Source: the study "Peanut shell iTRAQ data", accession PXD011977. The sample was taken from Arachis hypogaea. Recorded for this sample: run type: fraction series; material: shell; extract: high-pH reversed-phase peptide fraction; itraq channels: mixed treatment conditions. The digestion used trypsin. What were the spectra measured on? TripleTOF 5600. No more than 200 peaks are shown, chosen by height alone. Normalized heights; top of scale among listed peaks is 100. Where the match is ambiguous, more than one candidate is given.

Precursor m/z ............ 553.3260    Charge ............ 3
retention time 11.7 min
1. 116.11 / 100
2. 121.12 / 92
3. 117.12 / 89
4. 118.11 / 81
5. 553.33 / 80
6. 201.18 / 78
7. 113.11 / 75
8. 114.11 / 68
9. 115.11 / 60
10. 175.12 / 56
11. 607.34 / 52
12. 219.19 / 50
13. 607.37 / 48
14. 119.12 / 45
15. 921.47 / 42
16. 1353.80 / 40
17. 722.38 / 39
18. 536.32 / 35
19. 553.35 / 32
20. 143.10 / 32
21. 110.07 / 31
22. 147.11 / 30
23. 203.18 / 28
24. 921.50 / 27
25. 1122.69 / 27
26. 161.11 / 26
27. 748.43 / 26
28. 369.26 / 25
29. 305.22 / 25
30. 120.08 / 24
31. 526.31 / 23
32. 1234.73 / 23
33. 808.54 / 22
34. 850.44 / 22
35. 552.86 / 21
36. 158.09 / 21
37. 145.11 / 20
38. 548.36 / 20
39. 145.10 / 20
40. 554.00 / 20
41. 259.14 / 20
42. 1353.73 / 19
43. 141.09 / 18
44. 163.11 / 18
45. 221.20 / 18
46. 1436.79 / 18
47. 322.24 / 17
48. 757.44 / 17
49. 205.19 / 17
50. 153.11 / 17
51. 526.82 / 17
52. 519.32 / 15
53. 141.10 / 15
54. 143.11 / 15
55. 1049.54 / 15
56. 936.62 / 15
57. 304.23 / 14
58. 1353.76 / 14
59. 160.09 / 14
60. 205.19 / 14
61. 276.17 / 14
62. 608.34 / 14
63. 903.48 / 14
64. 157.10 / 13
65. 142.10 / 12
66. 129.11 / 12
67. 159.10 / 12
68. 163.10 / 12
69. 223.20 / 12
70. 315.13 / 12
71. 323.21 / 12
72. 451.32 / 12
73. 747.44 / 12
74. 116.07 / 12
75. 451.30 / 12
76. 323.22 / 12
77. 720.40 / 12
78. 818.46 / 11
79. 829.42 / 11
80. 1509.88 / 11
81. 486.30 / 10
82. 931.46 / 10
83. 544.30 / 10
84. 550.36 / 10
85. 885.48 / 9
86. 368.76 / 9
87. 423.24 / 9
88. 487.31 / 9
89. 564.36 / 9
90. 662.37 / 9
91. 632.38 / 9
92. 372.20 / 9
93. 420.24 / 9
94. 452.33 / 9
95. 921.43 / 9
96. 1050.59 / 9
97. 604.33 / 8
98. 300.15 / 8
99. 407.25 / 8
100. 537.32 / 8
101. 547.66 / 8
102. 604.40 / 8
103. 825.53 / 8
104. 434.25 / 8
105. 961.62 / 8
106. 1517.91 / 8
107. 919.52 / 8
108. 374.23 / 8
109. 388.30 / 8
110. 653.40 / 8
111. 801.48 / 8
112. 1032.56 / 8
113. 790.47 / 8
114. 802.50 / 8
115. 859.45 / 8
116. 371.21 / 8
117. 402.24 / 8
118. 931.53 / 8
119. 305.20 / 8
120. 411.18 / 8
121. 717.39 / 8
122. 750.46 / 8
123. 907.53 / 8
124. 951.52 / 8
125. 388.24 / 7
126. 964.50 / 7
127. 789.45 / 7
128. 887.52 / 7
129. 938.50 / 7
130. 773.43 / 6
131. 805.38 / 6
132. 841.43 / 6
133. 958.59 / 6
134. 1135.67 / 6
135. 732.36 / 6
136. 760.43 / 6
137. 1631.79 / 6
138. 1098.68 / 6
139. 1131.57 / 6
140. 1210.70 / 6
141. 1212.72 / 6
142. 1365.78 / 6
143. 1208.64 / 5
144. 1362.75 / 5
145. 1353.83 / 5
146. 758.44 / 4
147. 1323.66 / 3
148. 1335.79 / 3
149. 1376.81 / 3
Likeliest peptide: [+304.2054]-K[+304.2054]AQDALFTR [0.99]
Mods: an iTRAQ 8-plex tag on the N-terminus and an iTRAQ 8-plex tag on K1
Explained intensity: 38%
Bond coverage: 7 of 8
Peak labels: 113.11 reporter ion, 114.11 reporter ion, 115.11 reporter ion, 116.11 reporter ion, 117.12 reporter ion, 118.11 reporter ion, 119.12 reporter ion, 158.09 y1-NH3, 175.12 y1, 259.14 y2-NH3, 276.17 y2, 315.13 AQD internal, 369.26 b1²⁺, 536.32 y4, 537.32 y4+i, 547.66 precursor-NH3³⁺, 553.33 precursor³⁺, 607.34 y5, 722.38 y6, 808.54 b2, 850.44 y7, 903.48 y8-H2O, 921.47 y8, 936.62 b3, 1122.69 b5, 1365.78 b7-NH3